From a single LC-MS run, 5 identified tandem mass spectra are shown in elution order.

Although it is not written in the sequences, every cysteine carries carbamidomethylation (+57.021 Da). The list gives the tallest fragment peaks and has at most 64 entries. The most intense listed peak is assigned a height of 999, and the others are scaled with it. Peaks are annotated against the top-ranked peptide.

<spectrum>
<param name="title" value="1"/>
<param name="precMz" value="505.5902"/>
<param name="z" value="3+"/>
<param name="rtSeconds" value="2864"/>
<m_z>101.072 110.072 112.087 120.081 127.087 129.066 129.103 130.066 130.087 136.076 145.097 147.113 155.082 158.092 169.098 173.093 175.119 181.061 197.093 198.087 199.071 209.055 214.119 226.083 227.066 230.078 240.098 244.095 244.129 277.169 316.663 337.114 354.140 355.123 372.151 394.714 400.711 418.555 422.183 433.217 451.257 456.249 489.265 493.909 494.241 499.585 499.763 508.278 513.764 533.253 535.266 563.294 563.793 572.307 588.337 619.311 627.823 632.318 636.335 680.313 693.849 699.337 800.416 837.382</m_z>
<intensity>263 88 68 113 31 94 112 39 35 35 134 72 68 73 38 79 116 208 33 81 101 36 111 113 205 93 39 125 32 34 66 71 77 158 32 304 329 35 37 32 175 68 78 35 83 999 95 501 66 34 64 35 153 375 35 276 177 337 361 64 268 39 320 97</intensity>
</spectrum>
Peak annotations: 175.12 y1, 422.18 y3, 535.27 y4, 632.32 y5, 316.66 y5²⁺, 394.71 y6²⁺, 451.26 y7²⁺, 508.28 y8²⁺, 572.31 y9²⁺, 636.34 y10²⁺, 693.85 y11²⁺, 244.10 b2, 372.15 b3, 158.09 y1-NH3, 499.76 y8-NH3²⁺, 563.79 y9-NH3²⁺, 627.82 y10-NH3²⁺, 226.08 b2-H2O, 227.07 b2-NH3, 354.14 b3-H2O, 355.12 b3-NH3, 433.22 b7-H2O²⁺, 101.07 a1, 499.59 p-H2O³⁺, 112.09 immonium R-NH3
Putative peptide: QDQQNIRPLCSR
Posterior probability: 0.99
Stretches of unproven order: C10-S11

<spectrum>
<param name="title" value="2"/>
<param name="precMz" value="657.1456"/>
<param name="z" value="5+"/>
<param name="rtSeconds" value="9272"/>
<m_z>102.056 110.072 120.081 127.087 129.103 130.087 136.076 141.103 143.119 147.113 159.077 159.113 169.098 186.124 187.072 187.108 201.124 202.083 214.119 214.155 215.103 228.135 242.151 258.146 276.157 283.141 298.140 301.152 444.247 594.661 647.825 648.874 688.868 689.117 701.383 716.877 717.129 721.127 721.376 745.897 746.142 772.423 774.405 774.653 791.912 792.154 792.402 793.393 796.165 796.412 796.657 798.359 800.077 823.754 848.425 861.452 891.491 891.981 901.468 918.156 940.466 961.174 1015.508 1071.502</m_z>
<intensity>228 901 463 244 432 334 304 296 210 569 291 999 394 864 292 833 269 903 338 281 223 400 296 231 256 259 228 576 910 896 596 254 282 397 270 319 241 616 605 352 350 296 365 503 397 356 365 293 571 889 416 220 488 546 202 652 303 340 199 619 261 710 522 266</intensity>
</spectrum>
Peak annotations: 147.11 y1, 276.16 y2, 444.25 y4, 701.38 y7, 772.42 y8, 901.47 y9, 1015.51 y10, 796.41 y16²⁺, 800.08 y23³⁺, 823.75 y24³⁺, 861.45 y25³⁺, 918.16 y27³⁺, 961.17 y28³⁺, 187.11 b2, 301.15 b3, 129.10 y1-H2O, 130.09 y1-NH3, 258.15 y2-H2O, 169.10 b2-H2O, 283.14 b3-H2O, 159.11 a2, 159.08 SA internal, 186.12 NV-CO internal, 187.07 EG internal, 201.12 LS internal, 202.08 SN internal, 214.12 NV internal, 228.14 LN internal, 298.14 PAE internal, 102.06 immonium E, 110.07 immonium H
Putative peptide: VSNVEGILAHSERPLSAPASHLNEAGSLPAEK isolated at M+1
Posterior probability: 0.90
Stretches of unproven order: V1-S2, G6-I7, H10-S16, A17-L22, G26-L28, P29-A30

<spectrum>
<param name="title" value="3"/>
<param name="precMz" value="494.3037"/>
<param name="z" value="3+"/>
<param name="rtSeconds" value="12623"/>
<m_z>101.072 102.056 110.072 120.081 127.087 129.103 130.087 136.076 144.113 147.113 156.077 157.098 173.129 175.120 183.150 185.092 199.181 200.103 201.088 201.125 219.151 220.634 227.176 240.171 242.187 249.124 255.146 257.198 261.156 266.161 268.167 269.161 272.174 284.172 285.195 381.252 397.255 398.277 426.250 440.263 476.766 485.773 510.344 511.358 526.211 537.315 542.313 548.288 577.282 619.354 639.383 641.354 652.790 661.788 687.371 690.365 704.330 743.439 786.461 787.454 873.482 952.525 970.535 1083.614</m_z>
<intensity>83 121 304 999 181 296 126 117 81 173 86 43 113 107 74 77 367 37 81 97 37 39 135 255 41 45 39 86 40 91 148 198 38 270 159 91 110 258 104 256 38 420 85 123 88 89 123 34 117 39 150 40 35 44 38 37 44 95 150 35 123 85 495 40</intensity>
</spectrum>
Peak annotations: 147.11 y1, 284.17 y2, 397.26 y3, 510.34 y4, 639.38 y5, 786.46 y6, 873.48 y7, 970.54 y8, 485.77 y8²⁺, 1083.61 y9, 542.31 y9²⁺, 157.10 b1, 398.28 b3, 511.36 b4, 130.09 y1-NH3, 266.16 y2-H2O, 952.53 y8-H2O, 476.77 y8-H2O²⁺, 381.25 b3-NH3, 129.10 a1, 242.19 a2, 185.09 PS internal, 199.18 LL-CO internal, 227.18 LL internal, 687.37 PSFELL internal, 102.06 immonium E, 110.07 immonium H, 120.08 immonium F
Putative peptide: (carb)-ILKLPSFELLHK
Posterior probability: 0.99
Stretches of unproven order: L2-K3

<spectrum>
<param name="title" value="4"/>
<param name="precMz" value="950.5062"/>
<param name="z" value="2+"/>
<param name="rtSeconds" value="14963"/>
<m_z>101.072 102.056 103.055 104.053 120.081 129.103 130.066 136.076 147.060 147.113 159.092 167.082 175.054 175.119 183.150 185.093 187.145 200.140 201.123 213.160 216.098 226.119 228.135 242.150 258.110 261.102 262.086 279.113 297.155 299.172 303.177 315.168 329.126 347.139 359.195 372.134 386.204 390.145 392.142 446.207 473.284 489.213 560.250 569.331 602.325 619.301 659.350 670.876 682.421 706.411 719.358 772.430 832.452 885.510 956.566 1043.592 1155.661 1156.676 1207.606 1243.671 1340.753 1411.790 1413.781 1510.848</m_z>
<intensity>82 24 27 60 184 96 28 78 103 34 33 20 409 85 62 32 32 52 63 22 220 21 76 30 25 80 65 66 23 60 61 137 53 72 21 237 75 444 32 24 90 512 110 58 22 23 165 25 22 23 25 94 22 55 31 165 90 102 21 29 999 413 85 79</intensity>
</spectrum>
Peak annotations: 175.12 y1, 303.18 y3, 473.28 y5, 602.33 y6, 659.35 y7, 772.43 y8, 885.51 y9, 956.57 y10, 1043.59 y11, 1156.68 y12, 1340.75 y14, 670.88 y14²⁺, 1411.79 y15, 706.41 y15²⁺, 1510.85 y16, 175.05 b1, 262.09 b2, 390.15 b3, 489.21 b4, 560.25 b5, 372.13 b3-H2O, 147.06 a1, 167.08 PS-H2O internal, 185.09 PS internal, 200.14 QV-CO internal, 201.12 SL internal, 216.10 SQ internal, 228.14 QV internal, 258.11 GEA internal, 297.16 SQV-H2O internal, 299.17 QVA internal, 315.17 SQV internal, 359.20 SLSA internal, 386.20 SQVA internal, 569.33 PSLSAL internal, 101.07 immonium Q, 102.06 immonium E, 104.05 immonium M
Putative peptide: (carb)-MSQVAPSLSALIGEAVGAR
Posterior probability: 0.99
Stretches of unproven order: P6-S7, A15-V16, G17-A18

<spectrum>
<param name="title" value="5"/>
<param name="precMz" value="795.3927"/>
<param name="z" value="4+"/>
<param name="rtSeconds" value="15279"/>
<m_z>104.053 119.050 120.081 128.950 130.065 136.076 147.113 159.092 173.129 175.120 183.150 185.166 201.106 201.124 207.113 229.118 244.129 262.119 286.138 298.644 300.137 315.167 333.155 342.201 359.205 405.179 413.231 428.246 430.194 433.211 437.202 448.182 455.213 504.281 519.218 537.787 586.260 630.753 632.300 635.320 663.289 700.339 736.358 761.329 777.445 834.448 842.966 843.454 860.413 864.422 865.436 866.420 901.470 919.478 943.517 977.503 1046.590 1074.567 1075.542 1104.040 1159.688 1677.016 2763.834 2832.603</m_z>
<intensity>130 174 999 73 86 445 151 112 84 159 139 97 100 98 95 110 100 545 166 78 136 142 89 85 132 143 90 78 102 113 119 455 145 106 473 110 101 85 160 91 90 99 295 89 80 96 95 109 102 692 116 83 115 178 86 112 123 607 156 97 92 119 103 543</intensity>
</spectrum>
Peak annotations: 175.12 y1, 504.28 y4, 635.32 y5, 736.36 y6, 864.42 y7, 977.50 y8, 1074.57 y9, 537.79 y9²⁺, 262.12 b2, 333.16 b3, 448.18 b4, 519.22 b5, 632.30 b6, 860.41 b8, 244.13 y4-NH3²⁺, 173.13 LS-CO internal, 201.12 LS internal, 229.12 EV internal, 300.14 PMA internal, 342.20 LEV internal, 405.18 FADA internal, 104.05 immonium M, 120.08 immonium F
Putative peptide: (carb)-AFADALEVIPMALSENSGMNPIQTMTEVR
Posterior probability: 0.90
Stretches of unproven order: A1-F2, E7-V8, I9-N20, T26-V28

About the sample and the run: The specimen is from Homo sapiens. The sample: material: cell line; strain: IGROV1CP. Digestion: trypsin. The technique used to fragment the peptides was HCD.